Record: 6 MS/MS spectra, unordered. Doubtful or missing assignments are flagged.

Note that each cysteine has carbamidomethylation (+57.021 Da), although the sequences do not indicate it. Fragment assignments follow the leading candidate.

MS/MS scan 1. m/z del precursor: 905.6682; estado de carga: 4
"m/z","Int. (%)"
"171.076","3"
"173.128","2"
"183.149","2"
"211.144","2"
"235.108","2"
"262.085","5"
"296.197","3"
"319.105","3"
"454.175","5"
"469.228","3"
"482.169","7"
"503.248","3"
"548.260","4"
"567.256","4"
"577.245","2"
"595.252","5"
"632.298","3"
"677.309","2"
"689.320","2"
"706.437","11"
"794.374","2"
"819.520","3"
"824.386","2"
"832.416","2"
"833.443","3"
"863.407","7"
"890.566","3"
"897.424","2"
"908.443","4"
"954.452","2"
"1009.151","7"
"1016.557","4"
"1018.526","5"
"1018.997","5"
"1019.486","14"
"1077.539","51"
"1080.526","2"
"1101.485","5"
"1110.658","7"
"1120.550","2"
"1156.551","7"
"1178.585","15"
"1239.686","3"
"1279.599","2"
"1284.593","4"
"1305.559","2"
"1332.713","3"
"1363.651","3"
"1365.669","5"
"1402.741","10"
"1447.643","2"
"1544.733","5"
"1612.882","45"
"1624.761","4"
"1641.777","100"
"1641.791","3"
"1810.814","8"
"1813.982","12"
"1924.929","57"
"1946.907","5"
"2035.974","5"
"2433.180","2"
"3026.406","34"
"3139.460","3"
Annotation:
548.260	y4
677.309	y5
863.407	y7
1019.486	y9
1156.551	y10
1284.593	y11
1544.733	y13
1641.777	y14
1924.929	y17
1009.151	y26^3
262.085	b2
319.105	b3
482.169	b4
595.252	b5
1305.559	b11
1624.761	y14-NH3
954.452	y17-NH3^2
2035.974	y18-NH3
577.245	b5-H2O
454.175	a4
567.256	a5
183.149	internal IP-CO
211.144	internal IP
Best candidate: TCGYIPELEYGYVQPSVPPYQHGVSVEVNCR and a sodium ion in place of a proton (+21.982 Da), position not fixed by the fragments
Reliability: 40%
Other possibilities: anything else (confidence 60%)

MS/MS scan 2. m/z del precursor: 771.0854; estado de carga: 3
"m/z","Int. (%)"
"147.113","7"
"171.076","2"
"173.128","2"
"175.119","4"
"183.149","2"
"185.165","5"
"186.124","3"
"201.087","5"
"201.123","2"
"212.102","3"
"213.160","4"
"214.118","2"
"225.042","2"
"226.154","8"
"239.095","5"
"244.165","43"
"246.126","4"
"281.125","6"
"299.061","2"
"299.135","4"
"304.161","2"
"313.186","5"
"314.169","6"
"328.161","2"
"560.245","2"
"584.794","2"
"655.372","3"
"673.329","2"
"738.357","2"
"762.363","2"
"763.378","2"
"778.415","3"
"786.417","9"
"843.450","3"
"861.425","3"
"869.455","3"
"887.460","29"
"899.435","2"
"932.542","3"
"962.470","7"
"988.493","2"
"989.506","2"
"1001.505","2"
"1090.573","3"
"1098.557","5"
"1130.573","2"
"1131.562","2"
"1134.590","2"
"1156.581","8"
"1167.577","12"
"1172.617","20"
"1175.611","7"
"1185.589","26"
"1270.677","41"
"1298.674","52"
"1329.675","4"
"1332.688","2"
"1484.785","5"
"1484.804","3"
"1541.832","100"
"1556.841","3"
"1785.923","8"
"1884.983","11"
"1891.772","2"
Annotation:
175.119	y1
304.161	y2
762.363	y6
861.425	y7
962.470	y8
1172.617	y10
1484.804	y13
778.415	y14^2
1785.923	y16
1884.983	y17
201.087	b2
314.169	b3
Best candidate: AELLVTEAPSKPITVTVEEQ[+0.9840]R
Reliability: 90%
Modifications: deamidation on Q20; Elemental formula: C101H171N25O36; Protein match: Basement membrane-specific heparan sulfate proteoglycan core protein (HSPG2, P98160)

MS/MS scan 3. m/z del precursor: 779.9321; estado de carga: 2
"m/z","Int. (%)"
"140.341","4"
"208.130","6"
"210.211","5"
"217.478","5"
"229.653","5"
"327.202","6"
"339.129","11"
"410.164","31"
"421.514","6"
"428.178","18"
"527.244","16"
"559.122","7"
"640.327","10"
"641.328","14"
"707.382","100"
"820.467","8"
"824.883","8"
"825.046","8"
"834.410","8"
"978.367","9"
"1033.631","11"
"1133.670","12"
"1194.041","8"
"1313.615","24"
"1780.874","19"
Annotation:
707.382	y7
820.467	y8
428.178	b5
527.244	b6
640.327	b7
339.129	b4-H2O
410.164	b5-H2O
Best candidate: [+26.0157]-AGDSAVLVLPPSPGPR
Reliability: 40%
Other possibilities: anything else (confidence 60%)

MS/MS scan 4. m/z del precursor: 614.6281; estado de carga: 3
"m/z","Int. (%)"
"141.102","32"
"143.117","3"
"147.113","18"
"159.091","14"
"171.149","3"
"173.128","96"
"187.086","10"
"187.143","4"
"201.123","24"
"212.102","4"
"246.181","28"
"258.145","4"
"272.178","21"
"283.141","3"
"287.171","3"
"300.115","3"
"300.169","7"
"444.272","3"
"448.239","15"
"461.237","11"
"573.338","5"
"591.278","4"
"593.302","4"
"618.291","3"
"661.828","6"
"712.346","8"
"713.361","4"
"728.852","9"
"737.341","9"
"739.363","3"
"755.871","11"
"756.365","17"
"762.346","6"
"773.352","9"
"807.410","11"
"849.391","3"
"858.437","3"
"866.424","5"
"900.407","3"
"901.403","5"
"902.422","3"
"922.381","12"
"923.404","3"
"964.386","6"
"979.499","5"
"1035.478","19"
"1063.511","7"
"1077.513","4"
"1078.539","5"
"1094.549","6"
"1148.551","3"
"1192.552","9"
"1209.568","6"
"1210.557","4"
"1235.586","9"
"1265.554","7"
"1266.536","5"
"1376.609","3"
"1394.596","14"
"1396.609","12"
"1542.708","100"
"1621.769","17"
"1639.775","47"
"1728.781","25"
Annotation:
147.113	y1
461.237	y4
922.381	y7
1035.478	y8
1148.551	y9
1235.586	y10
618.291	y10^2
1542.708	y13
1728.781	y14
300.169	b2
807.410	b7
258.145	y2-H2O
272.178	a2
159.091	imm W
Best candidate: LWSGYSLLYFEGQEK + a sodium ion in place of a proton (+21.982 Da) (site open)
Reliability: 90%
Protein match: Collagen alpha-2(IV) chain (COL4A2, P08572)

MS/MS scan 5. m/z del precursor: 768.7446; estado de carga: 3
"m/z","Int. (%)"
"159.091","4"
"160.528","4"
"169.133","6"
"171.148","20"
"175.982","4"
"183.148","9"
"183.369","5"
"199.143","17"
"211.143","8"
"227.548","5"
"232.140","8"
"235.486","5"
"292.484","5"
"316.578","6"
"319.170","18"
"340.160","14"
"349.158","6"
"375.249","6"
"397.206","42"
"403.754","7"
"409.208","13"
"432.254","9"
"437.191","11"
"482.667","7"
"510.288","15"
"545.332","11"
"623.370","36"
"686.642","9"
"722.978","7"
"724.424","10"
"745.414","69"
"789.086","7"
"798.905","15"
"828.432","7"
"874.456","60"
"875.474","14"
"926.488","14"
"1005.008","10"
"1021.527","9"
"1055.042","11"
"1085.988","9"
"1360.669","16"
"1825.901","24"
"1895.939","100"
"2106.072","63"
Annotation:
232.140	y2
319.170	y3
432.254	y4
545.332	y5
745.414	y7
874.456	y8
1021.527	y9
1360.669	y12
1895.939	y17
1005.008	y18^2
2106.072	y19
199.143	b2
171.148	a2
183.148	internal PL-CO
211.143	internal PL
340.160	internal PNQ
Best candidate: VVPLADIITPNQFEAELLSGR and a sodium ion in place of a proton (+21.982 Da), position not fixed by the fragments
Reliability: 90%
Protein match: Pyridoxal kinase (PDXK, O00764)

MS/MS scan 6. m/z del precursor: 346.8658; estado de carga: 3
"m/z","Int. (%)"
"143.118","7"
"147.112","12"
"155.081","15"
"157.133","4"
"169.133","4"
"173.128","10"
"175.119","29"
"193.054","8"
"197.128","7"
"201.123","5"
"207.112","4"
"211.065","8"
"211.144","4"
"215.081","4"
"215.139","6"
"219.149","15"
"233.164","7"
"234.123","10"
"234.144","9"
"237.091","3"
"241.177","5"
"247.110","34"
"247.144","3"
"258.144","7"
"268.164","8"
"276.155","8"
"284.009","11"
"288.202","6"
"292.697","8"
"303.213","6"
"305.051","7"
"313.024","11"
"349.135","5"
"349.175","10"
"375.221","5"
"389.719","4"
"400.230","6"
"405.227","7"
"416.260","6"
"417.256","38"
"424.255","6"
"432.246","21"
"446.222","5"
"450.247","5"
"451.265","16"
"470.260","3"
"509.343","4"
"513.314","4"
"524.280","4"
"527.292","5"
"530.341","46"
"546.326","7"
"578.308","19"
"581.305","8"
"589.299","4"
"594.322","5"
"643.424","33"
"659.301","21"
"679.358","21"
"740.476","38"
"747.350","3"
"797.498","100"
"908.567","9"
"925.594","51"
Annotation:
147.112	y1
234.144	y2
349.175	y3
578.308	y5
679.358	y6
389.719	y7^2
233.164	a2
Best candidate: IFVTTKN[+0.9840]SK
Reliability: 75%
Other possibilities: anything else (confidence 25%)

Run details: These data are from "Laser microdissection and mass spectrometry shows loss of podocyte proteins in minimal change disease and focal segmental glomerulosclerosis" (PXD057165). Sample species: Homo sapiens. FFPE kidney sections on PEN slides, deparaffinized; glomeruli laser-microdissected; proteins extracted by heating at 98°C in Tris/zwittergent, reduced with TCEP, alkylated with iodoacetamide, digested with trypsin/LysC; label-free LC-MS/MS on Q Exactive. Proteolytic enzyme: trypsin. The spectra were recorded on Q Exactive.